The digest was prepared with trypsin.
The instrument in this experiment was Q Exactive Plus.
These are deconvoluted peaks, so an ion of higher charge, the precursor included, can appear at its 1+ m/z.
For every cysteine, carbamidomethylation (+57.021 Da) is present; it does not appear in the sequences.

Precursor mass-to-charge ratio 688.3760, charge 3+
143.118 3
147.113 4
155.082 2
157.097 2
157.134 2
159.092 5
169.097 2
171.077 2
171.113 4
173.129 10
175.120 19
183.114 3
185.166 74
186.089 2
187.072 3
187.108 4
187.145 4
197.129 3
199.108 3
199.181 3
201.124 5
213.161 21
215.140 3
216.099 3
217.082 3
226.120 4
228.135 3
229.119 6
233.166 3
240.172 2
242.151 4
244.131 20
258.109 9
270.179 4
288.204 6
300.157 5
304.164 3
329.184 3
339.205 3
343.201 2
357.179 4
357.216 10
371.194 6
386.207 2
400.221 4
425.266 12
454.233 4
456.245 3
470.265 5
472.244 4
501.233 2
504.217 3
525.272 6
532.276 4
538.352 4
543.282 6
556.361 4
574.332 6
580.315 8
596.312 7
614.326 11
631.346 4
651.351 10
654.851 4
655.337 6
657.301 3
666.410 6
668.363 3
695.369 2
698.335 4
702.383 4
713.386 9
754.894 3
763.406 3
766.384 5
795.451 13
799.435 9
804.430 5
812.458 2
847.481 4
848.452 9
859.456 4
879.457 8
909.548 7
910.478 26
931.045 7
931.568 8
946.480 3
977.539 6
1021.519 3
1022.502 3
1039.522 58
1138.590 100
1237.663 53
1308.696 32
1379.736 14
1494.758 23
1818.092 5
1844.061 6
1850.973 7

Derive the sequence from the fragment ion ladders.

Precursor record: m/z 688.3760 | charge 3+ | neutral mass 2062.106 Da.

Beginning at water plus a proton (19.018), read the y ions from the C-terminus:
y1 175.120: +156.102 = R
y2 288.204: +113.084 = L/I
y3 425.266: +137.062 = H
y4 538.352: +113.086 = L/I
y5 666.410: +128.058 = Q
y6 795.451: +129.041 = E
y7 910.478: +115.027 = D
y8 1039.522: +129.044 = E
y9 1138.590: +99.068 = V
y10 1237.663: +99.073 = V
y11 1308.696: +71.033 = A
y12 1379.736: +71.040 = A
y13 1494.758: +115.022 = D
y ion 1850.973: +356.215 = a stretch of undetermined residues
From the end of the y ladder to the whole peptide (MH+): 212.14 = maybe L/I + V; order not shown

b series | from N-terminus | start H+ (1.007):
b2 213.161: +212.154 = maybe L/I + V; order not shown
b4 357.216: +144.055 = maybe G + S; order not shown

Between the cleavages of b 357.216 and y 1494.758, by the precursor mass: 212.15 = maybe L/I + V; order not shown

That gives [gap 212.154][gap 144.055][gap 212.15]DAAVVEDEQLHLR; these steps do not settle the rest. L is written for L/I.

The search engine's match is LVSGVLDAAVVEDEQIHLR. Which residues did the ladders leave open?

212.154: LV, 212.152 by calculation
144.055: SG, 144.053 by calculation
212.15: VL, 212.152 by calculation
Its calculated mass is 2062.106 Da, and the precursor gives 2062.106.

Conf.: 99%
Peak assignments:
y9 1138.590
a2 185.166
y8 1039.522
y10 1237.663
y11 1308.696
y7 910.478
y13 1494.758
b2 213.161
internal VSG 244.131
y1 175.120
y12 1379.736
y6 795.451
y3 425.266
b4 357.216
internal EQ 258.109
b17-H2O(2+) 879.457
y17 1850.973
y2 288.204
internal EQI 371.194
y5 666.410
internal LD 229.119
internal LD-CO 201.124
internal LDA 300.157
y14(2+) 804.430
internal QI 242.151
internal DAAV 357.179
y11(2+) 654.851
internal VSG-H2O 226.120
y4 538.352
internal VS 187.108
internal AV 171.113
internal DA 187.072
internal AV-CO 143.118
b4-H2O 339.205
y8-NH3 1022.502
y8-H2O 1021.519
internal GV 157.097
internal VSGV 343.201
internal VS-H2O 169.097